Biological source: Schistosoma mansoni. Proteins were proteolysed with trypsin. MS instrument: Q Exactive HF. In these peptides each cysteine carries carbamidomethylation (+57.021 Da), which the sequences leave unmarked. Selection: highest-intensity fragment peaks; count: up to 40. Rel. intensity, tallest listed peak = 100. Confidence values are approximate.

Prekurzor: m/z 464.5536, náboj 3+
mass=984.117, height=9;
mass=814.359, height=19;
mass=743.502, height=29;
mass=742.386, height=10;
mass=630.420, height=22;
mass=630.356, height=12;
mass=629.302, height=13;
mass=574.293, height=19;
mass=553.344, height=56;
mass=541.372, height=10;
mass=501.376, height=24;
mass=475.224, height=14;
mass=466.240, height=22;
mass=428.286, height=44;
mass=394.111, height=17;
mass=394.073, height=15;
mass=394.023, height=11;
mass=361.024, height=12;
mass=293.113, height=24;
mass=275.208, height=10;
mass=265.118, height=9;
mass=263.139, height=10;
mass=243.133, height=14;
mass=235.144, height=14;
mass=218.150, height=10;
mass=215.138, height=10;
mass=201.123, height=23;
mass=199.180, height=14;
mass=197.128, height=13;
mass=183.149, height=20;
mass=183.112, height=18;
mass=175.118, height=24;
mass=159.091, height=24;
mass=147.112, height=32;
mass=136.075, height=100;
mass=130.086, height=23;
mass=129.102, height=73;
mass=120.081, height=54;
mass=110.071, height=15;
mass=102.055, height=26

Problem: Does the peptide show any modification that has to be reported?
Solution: Modifications to report: none.

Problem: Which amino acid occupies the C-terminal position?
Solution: Arginine, symbol R.

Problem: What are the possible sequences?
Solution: YEEVELYYQR (prob. 99%)

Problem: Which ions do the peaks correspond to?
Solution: 102.055 immonium E | 136.075 immonium Y | 175.118 y(1) | 265.118 a(2) | 293.113 b(2) | 466.240 y(3) | 629.302 y(4) | 742.386 y(5)

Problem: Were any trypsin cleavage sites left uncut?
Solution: None present.

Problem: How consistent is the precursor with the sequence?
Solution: The calculated m/z equals 464.5541; accordingly, the error equals -1.1 ppm.

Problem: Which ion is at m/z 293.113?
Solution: The ion b(2) gives the peak at m/z 293.113; it corresponds to the first 2 residues (YE), charge 1+.

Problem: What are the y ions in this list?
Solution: y1, y3, y4 and y5.